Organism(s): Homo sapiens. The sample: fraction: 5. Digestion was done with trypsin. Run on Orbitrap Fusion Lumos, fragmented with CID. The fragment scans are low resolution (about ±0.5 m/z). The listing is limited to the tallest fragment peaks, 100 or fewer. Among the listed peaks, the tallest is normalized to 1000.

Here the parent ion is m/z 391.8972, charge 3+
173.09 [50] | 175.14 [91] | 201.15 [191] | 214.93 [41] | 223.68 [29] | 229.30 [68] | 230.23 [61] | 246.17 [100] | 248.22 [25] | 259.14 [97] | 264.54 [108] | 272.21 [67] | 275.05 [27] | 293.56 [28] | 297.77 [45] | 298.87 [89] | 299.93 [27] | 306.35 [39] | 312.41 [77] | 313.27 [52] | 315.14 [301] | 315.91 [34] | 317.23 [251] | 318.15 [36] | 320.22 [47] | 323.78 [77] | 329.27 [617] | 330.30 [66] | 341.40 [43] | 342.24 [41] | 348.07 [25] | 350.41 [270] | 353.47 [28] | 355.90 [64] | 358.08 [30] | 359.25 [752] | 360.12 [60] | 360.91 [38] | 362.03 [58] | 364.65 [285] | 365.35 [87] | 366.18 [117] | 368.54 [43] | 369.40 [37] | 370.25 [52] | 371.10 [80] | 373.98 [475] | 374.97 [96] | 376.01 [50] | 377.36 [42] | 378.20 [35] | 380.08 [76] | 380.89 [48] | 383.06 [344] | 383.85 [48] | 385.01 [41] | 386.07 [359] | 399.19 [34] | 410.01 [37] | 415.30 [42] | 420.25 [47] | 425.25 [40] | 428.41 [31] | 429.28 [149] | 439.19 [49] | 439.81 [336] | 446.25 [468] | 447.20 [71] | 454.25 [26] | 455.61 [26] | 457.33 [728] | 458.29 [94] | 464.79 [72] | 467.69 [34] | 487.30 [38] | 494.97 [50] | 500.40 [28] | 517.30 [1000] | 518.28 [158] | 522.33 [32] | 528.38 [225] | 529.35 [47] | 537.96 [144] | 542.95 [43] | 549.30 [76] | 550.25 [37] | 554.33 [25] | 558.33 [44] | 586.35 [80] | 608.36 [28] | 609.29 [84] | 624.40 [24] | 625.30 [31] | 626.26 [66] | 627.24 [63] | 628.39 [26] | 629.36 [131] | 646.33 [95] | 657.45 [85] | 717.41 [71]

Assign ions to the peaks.
175.14 y1 +R, 246.17 y2 +A, 317.23 y3 +A, 446.25 y4 +E, 517.30 y5 +A, 259.14 y5 2+, 646.33 y6 +E, 717.41 y7 +A, 359.25 y7 2+, 537.96 y8 2+ +K[+229.1629], 457.33 b2 +VK[+229.1629], 528.38 b3 +A, 657.45 b4 +E, 329.27 b4 2+, 364.65 b5 2+ +A, 429.28 b6 2+ or a2, 386.07 parent-H2O 3+, 447.20 y4 isotope, 458.29 b2 isotope, 518.28 y5 isotope, 529.35 b3 isotope

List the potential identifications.
VK[+229.1629]AEAEAAR
Match probability: 99%

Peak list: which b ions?
b2, b3, b4 and b5.